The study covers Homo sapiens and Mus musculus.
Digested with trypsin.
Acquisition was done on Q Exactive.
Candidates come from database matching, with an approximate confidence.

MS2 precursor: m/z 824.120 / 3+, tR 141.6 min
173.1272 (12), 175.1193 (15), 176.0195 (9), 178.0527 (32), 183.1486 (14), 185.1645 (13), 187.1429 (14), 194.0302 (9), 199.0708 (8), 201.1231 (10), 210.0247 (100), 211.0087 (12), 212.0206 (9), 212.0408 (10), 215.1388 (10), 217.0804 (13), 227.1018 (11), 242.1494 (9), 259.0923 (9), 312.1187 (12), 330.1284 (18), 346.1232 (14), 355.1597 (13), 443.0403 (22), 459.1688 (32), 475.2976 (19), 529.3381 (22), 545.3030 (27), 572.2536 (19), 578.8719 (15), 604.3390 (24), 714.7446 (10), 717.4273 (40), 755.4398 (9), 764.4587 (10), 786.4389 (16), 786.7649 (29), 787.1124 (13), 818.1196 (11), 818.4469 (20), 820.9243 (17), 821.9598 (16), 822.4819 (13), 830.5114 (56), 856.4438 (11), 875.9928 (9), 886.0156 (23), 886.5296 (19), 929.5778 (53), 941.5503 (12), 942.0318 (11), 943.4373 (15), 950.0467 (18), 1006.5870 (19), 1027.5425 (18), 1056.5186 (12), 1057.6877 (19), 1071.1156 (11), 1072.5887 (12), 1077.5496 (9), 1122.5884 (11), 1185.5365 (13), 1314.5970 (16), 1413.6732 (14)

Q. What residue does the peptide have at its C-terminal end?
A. R = arginine.

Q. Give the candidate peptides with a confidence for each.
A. [+42.0106]-ASEELQKDLEEVKVLLEKATR, probability 99%

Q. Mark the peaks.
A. 830.5114: y7+, 929.5778: y8+, 717.4273: y6+, 459.1688: b4+, 604.3390: y5+, 886.0156: y15++, 529.3381: y9++, 818.4469: precursor-NH3+++, 1006.5870: y17++, 475.2976: y4+, 572.2536: b5+, 330.1284: b3+, 950.0467: y16++, 820.9243: b14++, 821.9598: y14++, 786.4389: y20+++, 1314.5970: b11+, 175.1193: y1+, 578.8719: y10++, 943.4373: b8+, 346.1232: internal SEE, 1413.6732: b12+, 217.0804: internal SE, 312.1187: b3-H2O+, 1056.5186: b9+, 818.1196: precursor-H2O+++, 1071.1156: y18++, 764.4587: y13++, 259.0923: internal EE, 755.4398: y13-H2O++, 242.1494: internal LQ, 199.0708: internal SE-H2O